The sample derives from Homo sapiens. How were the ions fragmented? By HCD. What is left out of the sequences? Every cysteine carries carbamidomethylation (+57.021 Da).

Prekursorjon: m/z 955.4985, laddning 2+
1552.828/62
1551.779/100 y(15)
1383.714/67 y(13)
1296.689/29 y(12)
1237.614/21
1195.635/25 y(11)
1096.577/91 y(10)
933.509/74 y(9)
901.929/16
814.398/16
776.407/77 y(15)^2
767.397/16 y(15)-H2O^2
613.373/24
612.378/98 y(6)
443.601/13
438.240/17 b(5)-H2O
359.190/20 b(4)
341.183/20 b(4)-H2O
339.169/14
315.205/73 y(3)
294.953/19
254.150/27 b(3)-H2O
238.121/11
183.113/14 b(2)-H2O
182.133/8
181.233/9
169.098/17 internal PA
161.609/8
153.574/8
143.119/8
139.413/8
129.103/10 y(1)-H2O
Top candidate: ISASPASTVYTGYPLSPAK (0.90)
PTMs: none
Calculated monoisotopic mass: 1908.9833 Da
Error: -0.4 ppm
Explained intensity: 76%
Backbone bonds with an ion: 8 of 18
Organism: Homo sapiens
Measured neutral mass: 1908.982 Da